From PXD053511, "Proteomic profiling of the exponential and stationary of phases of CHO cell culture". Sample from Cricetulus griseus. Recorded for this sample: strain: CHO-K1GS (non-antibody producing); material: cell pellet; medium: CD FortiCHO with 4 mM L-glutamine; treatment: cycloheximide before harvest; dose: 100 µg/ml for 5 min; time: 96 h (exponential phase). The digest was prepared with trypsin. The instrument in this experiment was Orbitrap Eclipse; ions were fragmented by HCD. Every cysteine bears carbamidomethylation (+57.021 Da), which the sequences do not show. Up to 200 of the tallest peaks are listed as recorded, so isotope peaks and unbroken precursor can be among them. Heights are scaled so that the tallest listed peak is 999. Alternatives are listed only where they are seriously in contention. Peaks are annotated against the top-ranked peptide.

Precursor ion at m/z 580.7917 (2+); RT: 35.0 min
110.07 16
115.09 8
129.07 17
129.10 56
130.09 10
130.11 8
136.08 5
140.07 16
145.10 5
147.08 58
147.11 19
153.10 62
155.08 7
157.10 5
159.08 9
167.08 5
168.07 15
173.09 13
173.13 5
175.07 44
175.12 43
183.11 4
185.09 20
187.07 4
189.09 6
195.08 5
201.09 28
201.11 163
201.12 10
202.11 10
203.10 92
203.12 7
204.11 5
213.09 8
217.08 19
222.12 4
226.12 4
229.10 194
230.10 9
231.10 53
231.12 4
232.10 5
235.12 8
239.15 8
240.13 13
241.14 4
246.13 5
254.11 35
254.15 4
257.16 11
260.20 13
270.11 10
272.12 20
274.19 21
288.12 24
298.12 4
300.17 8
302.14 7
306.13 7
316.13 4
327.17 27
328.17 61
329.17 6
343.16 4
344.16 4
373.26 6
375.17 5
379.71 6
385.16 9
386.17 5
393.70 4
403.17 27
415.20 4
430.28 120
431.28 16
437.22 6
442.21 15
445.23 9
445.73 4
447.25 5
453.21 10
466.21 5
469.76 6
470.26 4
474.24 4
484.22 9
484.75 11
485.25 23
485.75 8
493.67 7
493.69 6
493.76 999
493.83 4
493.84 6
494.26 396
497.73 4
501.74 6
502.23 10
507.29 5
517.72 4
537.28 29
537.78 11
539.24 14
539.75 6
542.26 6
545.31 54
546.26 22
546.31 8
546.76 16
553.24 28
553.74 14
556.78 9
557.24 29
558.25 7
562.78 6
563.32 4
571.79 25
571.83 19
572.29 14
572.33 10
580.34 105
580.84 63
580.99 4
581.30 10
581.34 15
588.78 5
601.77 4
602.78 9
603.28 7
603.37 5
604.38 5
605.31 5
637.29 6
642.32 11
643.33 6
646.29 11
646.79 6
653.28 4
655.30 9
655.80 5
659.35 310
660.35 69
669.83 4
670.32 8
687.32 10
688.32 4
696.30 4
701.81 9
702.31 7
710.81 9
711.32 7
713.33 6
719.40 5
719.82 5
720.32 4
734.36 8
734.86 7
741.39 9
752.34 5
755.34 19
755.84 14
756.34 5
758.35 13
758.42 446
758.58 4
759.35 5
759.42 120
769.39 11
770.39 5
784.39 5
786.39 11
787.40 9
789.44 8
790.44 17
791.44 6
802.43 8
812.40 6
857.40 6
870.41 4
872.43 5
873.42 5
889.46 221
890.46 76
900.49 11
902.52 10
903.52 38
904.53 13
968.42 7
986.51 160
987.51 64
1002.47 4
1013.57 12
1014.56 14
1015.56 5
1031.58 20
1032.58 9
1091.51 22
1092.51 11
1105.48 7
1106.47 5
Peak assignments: 175.12: y1 +R, 274.19: y2 +V, 373.26: y3 +V, 430.28: y4 +G, 545.31: y5 +D, 659.35: y6 +N, 758.42: y7 +V, 379.71: y7++, 889.46: y8 +M, 445.23: y8++, 986.51: y9 +P, 493.76: y9++, 537.28: y10++ +S, 175.07: b2 +SS, 272.12: b3 +P, 403.17: b4 +M, 502.23: b5 +V, 257.16: y2-NH3, 642.32: y6-NH3, 741.39: y7-NH3, 872.43: y8-NH3, 484.75: y9-H2O++, 485.25: y9-NH3++, 254.11: b3-H2O, 385.16: b4-H2O, 484.22: b5-H2O, 147.08: a2, 375.17: a4, 474.24: a5, 571.79: precursor-H2O++, 129.10: GV-CO internal, 157.10: GV internal, 167.08: SP-H2O internal, 185.09: SP internal, 201.11: PM-CO internal, 203.12: MV-CO internal, 229.10: PM internal, 231.12: MV internal, 298.12: SPM-H2O internal, 316.13: SPM internal, 328.17: PMV internal, 386.17: VNDG internal, 415.20: SPMV internal, 442.21: PMVN internal, 557.24: PMVND internal, 130.11: GV-CO internal M+1, 202.11: PM-CO internal M+1, 230.10: PM internal M+1, 329.17: PMV internal M+1, 431.28: y4 M+1, 445.73: y8++ M+1, 485.75: y9-NH3++ M+1, 494.26: y9++ M+1, 537.78: y10++ M+1, 546.31: y5 M+1, 558.25: PMVND internal M+1, 572.29: precursor-H2O++ M+1, 643.33: y6-NH3 M+1, 660.35: y6 M+1, 759.42: y7 M+1, 890.46: y8 M+1, 987.51: y9 M+1
Top hit: SSPMVNDGVVR
Probability correct: 0.99
Modified residues: none; Chemical formula: C47H81N15O17S; Error: +2.8 ppm; Neutral mass: 1159.569 Da; Order not fixed by the main ion series: none
Another precursor seems to contribute: TEAESMPHVSEHVSEA, charge 3, m/z 580.59; its peaks: 231.10: b2, 302.14: b3, 306.13: y3, 542.26: y5, 857.40: y8, 1091.51: y10